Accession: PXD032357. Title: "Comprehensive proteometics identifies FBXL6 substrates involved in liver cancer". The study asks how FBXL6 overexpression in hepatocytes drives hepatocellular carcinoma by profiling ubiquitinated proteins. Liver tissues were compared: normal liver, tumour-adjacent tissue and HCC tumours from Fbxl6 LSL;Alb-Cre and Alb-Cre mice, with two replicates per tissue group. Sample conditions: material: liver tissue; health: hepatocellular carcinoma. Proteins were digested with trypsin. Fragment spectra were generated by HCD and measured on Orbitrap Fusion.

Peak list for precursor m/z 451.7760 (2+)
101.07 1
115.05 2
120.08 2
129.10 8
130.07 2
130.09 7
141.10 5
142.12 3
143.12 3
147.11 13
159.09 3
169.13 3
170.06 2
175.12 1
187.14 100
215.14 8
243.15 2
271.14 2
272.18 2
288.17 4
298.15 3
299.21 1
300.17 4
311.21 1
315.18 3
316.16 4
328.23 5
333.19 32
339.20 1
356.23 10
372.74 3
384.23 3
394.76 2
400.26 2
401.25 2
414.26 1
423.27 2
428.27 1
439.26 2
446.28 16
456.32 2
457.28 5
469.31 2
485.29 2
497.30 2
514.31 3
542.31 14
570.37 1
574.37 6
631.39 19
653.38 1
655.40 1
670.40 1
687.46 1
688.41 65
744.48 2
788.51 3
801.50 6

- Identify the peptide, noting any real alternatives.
  NTLKLWK
Certainty: high
Lower-ranked matches: none

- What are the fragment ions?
  147.11: y1; 333.19: y2; 446.28: y3; 574.37: y4; 687.46: y5; 788.51: y6; 394.76: y6 2+; 457.28: b4; 570.37: b5; 129.10: y1-H2O; 130.09: y1-NH3; 315.18: y2-H2O; 316.16: y2-NH3; 428.27: y3-H2O; 439.26: b4-H2O; 456.32: int. TLKL; 159.09: immonium W

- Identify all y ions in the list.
  y1, y2, y3, y4, y5 and y6.

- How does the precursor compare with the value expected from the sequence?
  Compared with the calculated m/z (451.7765), the error amounts to -1.2 ppm.